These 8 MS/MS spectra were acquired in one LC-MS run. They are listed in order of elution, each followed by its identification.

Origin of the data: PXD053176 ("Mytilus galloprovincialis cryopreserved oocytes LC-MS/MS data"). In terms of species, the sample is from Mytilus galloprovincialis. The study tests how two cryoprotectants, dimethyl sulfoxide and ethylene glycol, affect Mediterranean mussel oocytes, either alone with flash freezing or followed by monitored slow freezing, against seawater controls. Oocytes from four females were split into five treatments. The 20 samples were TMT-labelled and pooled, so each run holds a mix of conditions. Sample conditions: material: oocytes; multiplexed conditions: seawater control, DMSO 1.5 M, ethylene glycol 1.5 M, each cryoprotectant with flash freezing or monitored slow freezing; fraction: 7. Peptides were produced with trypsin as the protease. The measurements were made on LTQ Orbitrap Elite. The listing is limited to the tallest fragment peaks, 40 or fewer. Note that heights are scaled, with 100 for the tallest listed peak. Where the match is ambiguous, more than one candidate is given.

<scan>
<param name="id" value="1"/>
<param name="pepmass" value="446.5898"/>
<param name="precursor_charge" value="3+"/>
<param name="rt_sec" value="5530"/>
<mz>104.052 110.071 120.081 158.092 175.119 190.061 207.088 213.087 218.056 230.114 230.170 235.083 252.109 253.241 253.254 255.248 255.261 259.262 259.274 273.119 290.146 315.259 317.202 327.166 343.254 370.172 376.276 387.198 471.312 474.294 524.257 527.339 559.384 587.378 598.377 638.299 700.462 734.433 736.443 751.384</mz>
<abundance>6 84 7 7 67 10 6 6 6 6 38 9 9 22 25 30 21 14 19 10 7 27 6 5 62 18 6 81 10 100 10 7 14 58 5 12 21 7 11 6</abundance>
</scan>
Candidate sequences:
#1 (tmt)-IMLLNHPDR, 0.99
Mods: a TMT 6/10/11-plex tag on the N-terminus
Calculated mass: 1336.7488 Da
Explained intensity: 73%
Source protein: DnaJ homolog subfamily C member 19 (MGAL_10B032102, A0A8B6EZH3)
Species: Mytilus galloprovincialis
Interpreted peaks: y1 (175.119), y2 (290.146), y3 (387.198), y4 (524.257), y5 (638.299), y6 (751.384), b1 (343.254), b2 (474.294), b3 (587.378), b4 (700.462), y1-NH3 (158.092), y2-NH3 (273.119), y3-NH3 (370.172), a1 (315.259), a3 (559.384), PD internal (213.087), NH internal (252.109), immonium M (104.052), immonium H (110.071), cleaved tag (230.170)

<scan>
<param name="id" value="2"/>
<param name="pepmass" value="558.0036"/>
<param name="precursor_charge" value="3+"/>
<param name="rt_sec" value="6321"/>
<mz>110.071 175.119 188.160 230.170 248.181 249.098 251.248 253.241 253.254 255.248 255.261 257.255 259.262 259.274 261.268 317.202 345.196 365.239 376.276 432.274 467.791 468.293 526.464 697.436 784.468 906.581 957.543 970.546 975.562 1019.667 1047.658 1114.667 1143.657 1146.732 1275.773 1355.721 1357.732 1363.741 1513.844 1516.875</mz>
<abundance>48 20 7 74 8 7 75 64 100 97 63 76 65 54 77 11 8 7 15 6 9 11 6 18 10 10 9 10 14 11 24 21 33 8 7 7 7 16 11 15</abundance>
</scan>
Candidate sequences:
#1 (tmt)-DK(tmt)WSPALQIR, 0.90
Mods: a TMT 6/10/11-plex tag on the N-terminus and a TMT 6/10/11-plex tag on K2
Calculated mass: 1670.9874 Da
Explained intensity: 18%
Source protein: Ubiquitin-conjugating enzyme E2 N (MGAL_10B036586, A0A8B6D0B7)
Species: Mytilus galloprovincialis
Interpreted peaks: y1 (175.119), y6 (697.436), y7 (784.468), y8 (970.546), b1 (345.196), b4 (975.562), b6 (1143.657), a1 (317.202), cleaved tag (230.170)

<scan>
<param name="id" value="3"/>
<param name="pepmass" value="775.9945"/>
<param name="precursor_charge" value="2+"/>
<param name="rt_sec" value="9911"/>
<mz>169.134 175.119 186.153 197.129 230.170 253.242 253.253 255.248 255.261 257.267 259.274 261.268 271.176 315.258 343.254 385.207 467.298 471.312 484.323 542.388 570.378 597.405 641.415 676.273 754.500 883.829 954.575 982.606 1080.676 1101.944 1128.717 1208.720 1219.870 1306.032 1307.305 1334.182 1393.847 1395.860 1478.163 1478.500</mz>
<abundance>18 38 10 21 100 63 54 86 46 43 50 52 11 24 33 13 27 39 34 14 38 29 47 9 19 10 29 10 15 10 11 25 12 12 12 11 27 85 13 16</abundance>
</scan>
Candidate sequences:
#1 (tmt)-LQVALAEIPVIR, 0.99
Mods: a TMT 6/10/11-plex tag on the N-terminus
Calculated mass: 1549.9759 Da
Explained intensity: 44%
Source protein: Hflx-type G domain-containing protein (MGAL_10B069252, A0A8B6EY96)
Species: Mytilus galloprovincialis
Interpreted peaks: y1 (175.119), y4 (484.323), y5 (597.405), y10 (1080.676), y11 (1208.720), b1 (343.254), b2 (471.312), b3 (570.378), b4 (641.415), b5 (754.500), b7 (954.575), y2-NH3 (271.176), y4-NH3 (467.298), a1 (315.258), a3 (542.388), ALAE internal (385.207), cleaved tag (230.170)

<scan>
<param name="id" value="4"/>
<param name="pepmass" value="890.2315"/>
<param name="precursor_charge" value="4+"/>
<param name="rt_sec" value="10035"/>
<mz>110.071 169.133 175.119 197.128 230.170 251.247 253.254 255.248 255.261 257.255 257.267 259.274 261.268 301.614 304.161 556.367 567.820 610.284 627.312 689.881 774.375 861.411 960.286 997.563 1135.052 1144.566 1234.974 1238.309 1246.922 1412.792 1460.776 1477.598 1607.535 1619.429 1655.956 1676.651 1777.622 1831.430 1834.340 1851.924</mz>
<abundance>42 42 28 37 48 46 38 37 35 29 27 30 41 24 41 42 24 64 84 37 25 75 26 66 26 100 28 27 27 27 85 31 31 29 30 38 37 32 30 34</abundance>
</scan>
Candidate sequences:
#1 (tmt)-LNVPVMGGHSGVTIIPVISQANPSVSFPPEER, 0.90
Mods: a TMT 6/10/11-plex tag on the N-terminus
Calculated mass: 3556.8915 Da
Explained intensity: 45%
Source protein: Malate dehydrogenase (MGAL_10B042068, A0A8B6C2Y2)
Species: Mytilus galloprovincialis
Interpreted peaks: y1 (175.119), y2 (304.161), y5 (627.312), y6 (774.375), y7 (861.411), y10 (1144.566), b3 (556.367), b8 (997.563), b9^2+ (567.820), y5-NH3 (610.284), VP-CO internal (169.133), VP internal (197.128), immonium H (110.071), cleaved tag (230.170)

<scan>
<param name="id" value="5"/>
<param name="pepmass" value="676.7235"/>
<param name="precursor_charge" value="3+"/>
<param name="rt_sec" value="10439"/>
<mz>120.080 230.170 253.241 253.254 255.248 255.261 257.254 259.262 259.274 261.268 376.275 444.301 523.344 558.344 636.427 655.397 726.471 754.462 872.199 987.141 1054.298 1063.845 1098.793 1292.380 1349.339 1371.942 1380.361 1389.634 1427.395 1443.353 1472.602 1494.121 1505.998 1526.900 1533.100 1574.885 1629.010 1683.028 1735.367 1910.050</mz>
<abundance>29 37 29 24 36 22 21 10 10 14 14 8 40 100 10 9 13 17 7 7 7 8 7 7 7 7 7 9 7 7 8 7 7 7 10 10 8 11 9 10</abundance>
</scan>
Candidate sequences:
#1 (tmt)-TLNPVFNETFIFK(tmt), 0.99
Mods: a TMT 6/10/11-plex tag on the N-terminus and a TMT 6/10/11-plex tag on K13
Calculated mass: 2027.1497 Da
Explained intensity: 45%
Source protein: Synaptotagmin-1 (MGAL_10B034808, A0A8B6EYT5)
Species: Mytilus galloprovincialis
Interpreted peaks: y1 (376.275), y2 (523.344), y3 (636.427), b2 (444.301), b3 (558.344), b4 (655.397), b5 (754.462), a5 (726.471), immonium F (120.080), cleaved tag (230.170)

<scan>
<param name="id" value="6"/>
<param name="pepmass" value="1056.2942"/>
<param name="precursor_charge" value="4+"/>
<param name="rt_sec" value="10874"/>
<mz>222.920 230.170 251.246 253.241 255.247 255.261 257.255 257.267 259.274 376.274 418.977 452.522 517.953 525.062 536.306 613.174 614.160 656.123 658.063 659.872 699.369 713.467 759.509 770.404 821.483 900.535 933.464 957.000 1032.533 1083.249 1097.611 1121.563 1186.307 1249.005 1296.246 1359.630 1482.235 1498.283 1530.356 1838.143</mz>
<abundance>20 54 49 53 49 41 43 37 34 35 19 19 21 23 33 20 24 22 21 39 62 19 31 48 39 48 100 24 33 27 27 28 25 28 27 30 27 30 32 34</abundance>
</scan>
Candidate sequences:
#1 (tmt)-EM(ox)LNEVK(tmt)PLISSEDNEEAMLGVSSLVYAYC(cam)K(tmt), 0.90
Mods: a TMT 6/10/11-plex tag on the N-terminus, oxidation on M2, a TMT 6/10/11-plex tag on K7, carbamidomethylation on C30 and a TMT 6/10/11-plex tag on K31
Calculated mass: 4221.1504 Da
Explained intensity: 32%
Source protein: Vitellogenin domain-containing protein (MGAL_10B076141, A0A8B6HLJ4)
Species: Mytilus galloprovincialis
Interpreted peaks: y1 (376.274), y2 (536.306), y3 (699.369), y4 (770.404), y5 (933.464), y6 (1032.533), b7^2+ (659.872), b10^2+ (821.483), cleaved tag (230.170)

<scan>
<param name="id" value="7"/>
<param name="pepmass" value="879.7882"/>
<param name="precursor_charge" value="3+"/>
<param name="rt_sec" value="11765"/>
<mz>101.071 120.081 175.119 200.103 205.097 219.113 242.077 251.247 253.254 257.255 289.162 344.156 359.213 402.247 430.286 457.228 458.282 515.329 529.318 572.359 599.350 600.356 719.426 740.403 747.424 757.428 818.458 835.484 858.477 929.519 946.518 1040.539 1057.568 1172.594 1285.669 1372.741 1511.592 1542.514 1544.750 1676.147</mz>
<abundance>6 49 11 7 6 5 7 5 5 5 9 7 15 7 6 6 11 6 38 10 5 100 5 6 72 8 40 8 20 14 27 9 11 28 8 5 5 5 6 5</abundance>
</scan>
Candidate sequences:
#1 (tmt)-EVAAFAQFGSDLDQATQNLLNR, 0.99
Mods: a TMT 6/10/11-plex tag on the N-terminus
Calculated mass: 2636.3397 Da
Explained intensity: 89%
Source protein: ATP synthase subunit alpha (MGAL_10B056553, A0A8B6CRC1)
Species: Mytilus galloprovincialis
Interpreted peaks: y1 (175.119), y2 (289.162), y3 (402.247), y4 (515.329), y6 (757.428), y7 (858.477), y8 (929.519), y9 (1057.568), y10 (1172.594), y14 (1544.750), b1 (359.213), b2 (458.282), b3 (529.318), b4 (600.356), b5 (747.424), b6 (818.458), b7 (946.518), y6-NH3 (740.403), y9-NH3 (1040.539), a2 (430.286), a4 (572.359), a5 (719.426), AQ internal (200.103), FG internal (205.097), AF internal (219.113), TQN internal (344.156), immonium Q (101.071), immonium F (120.081)

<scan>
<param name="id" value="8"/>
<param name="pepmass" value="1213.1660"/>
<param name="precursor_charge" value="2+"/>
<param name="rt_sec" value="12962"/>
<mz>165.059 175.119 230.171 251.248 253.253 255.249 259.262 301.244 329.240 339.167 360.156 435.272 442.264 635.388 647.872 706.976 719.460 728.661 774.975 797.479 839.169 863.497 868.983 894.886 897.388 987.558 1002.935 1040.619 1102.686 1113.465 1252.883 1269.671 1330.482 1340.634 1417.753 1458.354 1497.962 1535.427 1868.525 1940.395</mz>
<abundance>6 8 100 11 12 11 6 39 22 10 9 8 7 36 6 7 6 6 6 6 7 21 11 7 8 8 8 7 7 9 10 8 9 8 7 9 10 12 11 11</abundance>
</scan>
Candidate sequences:
#1 (tmt)-VPTTGIIEYPFDLDSIIFR, 0.90
Mods: a TMT 6/10/11-plex tag on the N-terminus
Calculated mass: 2424.3144 Da
Explained intensity: 49%
Source protein: Guanine nucleotide-binding protein subunit alpha (MGAL_10B079922, A0A8B6GHF9)
Species: Mytilus galloprovincialis
Interpreted peaks: y1 (175.119), y3 (435.272), y5 (635.388), y7 (863.497), b1 (329.240), b8 (1040.619), a1 (301.244), PFD internal (360.156), cleaved tag (230.171)